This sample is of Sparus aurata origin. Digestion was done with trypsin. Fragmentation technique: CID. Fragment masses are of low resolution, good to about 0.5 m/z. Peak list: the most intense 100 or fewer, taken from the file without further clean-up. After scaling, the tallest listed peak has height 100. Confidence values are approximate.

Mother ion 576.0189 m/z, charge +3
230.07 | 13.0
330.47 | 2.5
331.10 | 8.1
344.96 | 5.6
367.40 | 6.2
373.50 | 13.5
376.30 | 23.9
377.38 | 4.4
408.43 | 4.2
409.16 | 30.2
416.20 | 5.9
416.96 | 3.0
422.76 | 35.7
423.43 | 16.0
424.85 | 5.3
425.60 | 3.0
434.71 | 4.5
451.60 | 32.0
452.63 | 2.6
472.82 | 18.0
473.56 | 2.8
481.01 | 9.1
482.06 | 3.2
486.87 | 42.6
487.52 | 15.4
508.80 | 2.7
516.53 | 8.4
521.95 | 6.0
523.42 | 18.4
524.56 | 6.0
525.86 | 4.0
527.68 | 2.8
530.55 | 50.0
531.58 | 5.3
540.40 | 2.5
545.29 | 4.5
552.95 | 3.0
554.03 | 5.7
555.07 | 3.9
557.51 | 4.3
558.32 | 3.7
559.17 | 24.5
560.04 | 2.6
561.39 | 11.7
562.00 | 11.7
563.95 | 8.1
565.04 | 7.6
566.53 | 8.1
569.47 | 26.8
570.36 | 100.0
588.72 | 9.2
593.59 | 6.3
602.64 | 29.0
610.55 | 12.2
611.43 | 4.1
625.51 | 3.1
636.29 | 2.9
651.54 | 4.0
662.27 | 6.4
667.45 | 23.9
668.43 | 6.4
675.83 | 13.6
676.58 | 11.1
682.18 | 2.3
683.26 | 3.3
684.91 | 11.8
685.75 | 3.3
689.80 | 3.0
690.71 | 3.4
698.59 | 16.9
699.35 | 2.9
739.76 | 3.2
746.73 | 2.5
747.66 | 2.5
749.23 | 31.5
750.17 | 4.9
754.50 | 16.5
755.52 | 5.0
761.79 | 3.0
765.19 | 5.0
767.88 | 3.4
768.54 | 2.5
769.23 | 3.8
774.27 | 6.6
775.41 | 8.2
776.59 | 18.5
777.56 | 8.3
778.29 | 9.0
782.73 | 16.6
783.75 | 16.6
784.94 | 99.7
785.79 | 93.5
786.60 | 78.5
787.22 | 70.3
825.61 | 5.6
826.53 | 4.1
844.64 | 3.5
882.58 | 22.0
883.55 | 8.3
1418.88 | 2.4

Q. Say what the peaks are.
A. 376.30 -> y1, 523.42 -> y2, 610.55 -> y3, 667.45 -> y4, 754.50 -> y5, 825.61 -> y6, 882.58 -> y7, 698.59 -> y10(2+), 373.50 -> b3(2+), 844.64 -> b4, 422.76 -> b4(2+), 451.60 -> b5(2+), 486.87 -> b6(2+), 530.55 -> b7(2+), 559.17 -> b8(2+), 602.64 -> b9(2+), 675.83 -> b10(2+), 570.36 -> prec-H2O(3+), 377.38 -> y1 iso1, 524.56 -> y2 iso1, 611.43 -> y3 iso1, 668.43 -> y4 iso1, 755.52 -> y5 iso1, 883.55 -> y7 iso1

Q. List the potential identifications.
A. [+229.1629]-TK[+229.1629]GVGASGSFK[+229.1629] [very strong, 99%]